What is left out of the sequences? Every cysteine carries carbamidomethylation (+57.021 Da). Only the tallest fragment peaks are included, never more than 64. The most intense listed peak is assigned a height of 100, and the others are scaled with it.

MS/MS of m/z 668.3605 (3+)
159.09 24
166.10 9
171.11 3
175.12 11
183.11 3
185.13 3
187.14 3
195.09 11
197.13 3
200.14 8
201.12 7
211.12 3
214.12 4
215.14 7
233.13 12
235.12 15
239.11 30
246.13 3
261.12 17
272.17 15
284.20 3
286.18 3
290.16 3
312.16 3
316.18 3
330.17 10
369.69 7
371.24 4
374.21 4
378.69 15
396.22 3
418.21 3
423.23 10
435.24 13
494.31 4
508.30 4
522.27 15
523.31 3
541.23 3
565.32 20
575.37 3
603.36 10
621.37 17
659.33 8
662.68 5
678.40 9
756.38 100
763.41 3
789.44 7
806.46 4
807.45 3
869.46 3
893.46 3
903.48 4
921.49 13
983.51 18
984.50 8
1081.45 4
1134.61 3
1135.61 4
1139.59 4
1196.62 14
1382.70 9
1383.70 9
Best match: HTIAVVWGGVNIPHSPYR (0.99)
Calculated mass: 2002.0537 Da
Precursor error: +3.0 ppm
Explained intensity: 75%
Bond coverage: 13 of 17
Species: Mus musculus
Measured neutral mass: 2002.060 Da
Peak annotations: y1 (175.12) | y3 (435.24) | y4 (522.27) | y5 (659.33) | y5++ (330.17) | y6 (756.38) | y6++ (378.69) | y7 (869.46) | y8 (983.51) | y10 (1139.59) | y11 (1196.62) | y12 (1382.70) | b2 (239.11) | b4 (423.23) | b6 (621.37) | b7 (807.45) | b9 (921.49) | b11 (1134.61) | y3-NH3 (418.21) | y6-H2O++ (369.69) | b6-H2O (603.36) | b7-H2O (789.44) | b9-H2O (903.48) | a2 (211.12) | p-NH3+++ (662.68) | internal-AV (171.11) | internal-IA (185.13) | internal-TI-CO (187.14) | internal-TI-H2O (197.13) | internal-VN (214.12) | internal-TI (215.14) | internal-PY-CO (233.13) | internal-PH (235.12) | internal-PY (261.12) | internal-IAV (284.20) | internal-TIA (286.18) | immonium W (159.09) | y12 isotope (1383.70)

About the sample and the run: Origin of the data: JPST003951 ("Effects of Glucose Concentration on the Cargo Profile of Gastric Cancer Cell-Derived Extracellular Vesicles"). Sample origin: Mus musculus. Conditions of this sample: strain: GAN-KP gastric cancer cells; material: extracellular vesicles from conditioned medium. Protein digestion was performed with trypsin. Note that the instrument was Q Exactive.